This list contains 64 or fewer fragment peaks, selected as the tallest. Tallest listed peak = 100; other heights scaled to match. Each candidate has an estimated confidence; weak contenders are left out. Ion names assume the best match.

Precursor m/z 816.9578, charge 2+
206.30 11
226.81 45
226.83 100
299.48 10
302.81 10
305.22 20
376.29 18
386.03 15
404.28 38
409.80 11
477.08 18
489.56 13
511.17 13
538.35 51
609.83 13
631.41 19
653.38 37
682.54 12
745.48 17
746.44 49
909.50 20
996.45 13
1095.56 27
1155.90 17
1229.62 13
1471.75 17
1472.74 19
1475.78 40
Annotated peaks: y2 at 538.35, y3 at 653.38, y8 at 1229.62, b1 at 404.28, b3 at 631.41, b4 at 746.44, b5 at 909.50, b7 at 1095.56, a1 at 376.29, whole tag at 305.22
Top hit: [TMTpro]-VNIDYAN[Deamidated]SK[TMTpro]
Estimated confidence: 99%
Modifications: a TMTpro tag on the N-terminus, deamidation on N7 and a TMTpro tag on K9; Theoretical neutral mass: 1631.9016 Da; Precursor error: -0.3 ppm; Intensity explained: 43%; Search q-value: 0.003; From protein: Chromosome partitioning protein (parB, Q6MGM0); Protein positions: 304-312; Organism: Bdellovibrio bacteriovorus; Measured neutral mass: 1631.901 Da; Order not shown by the fragments: N2-I3, S8-K9

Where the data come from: The proteins were cleaved with trypsin. Measured on Orbitrap Fusion Lumos.